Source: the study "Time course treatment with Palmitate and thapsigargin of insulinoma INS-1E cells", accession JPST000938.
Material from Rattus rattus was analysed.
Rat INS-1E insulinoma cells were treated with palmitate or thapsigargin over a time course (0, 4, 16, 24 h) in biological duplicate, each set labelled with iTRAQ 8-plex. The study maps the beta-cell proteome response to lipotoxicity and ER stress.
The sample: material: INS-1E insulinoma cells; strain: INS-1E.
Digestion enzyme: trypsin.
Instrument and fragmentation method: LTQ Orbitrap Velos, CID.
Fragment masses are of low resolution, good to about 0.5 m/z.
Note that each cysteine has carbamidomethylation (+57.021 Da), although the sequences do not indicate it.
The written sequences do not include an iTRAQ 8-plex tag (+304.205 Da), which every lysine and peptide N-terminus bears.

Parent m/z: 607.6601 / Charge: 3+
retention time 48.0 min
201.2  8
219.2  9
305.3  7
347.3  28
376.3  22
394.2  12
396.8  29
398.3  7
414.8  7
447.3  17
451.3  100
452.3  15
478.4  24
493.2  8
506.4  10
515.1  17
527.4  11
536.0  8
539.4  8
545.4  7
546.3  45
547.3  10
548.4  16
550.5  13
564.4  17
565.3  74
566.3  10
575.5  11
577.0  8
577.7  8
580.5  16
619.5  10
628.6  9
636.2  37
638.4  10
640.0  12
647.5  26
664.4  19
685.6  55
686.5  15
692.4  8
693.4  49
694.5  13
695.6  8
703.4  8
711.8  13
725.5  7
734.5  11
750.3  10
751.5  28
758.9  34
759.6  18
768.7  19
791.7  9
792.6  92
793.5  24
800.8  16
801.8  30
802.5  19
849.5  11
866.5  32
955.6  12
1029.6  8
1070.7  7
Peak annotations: y1 +K (451.3), y2 +N (565.3), y3 +A (636.2), y4 +D (751.5), y5 +D (866.5), y6 +Y (1029.6), y8^2 +M(+15.99)V (638.4), b1 +A (376.3), b2 +A (447.3), b3 +V (546.3), b4 +M(+15.99) (693.4), b5 +V (792.6), b5^2 (396.8), b6 +Y (955.6), b6^2 (478.4), b7 +D (1070.7), b7^2 (536.0), b10^2 +DAN (685.6), y2-17 (548.4), y4-17 (734.5), y6-18^2 (506.4), y1+i (452.3), y2+i (566.3), b4+i (694.5), b5+i (793.5)
Proposed sequence: AAVM(+15.99)VYDDANK (confidence 99%)
Chemical formula: C65[13C]14H129N19[15N]2O25S; Theoretical neutral mass: 1819.9600 Da; Precursor mass error: -0.8 ppm; Share of listed intensity explained: 59%; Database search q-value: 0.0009; Measured neutral mass: 1819.958 Da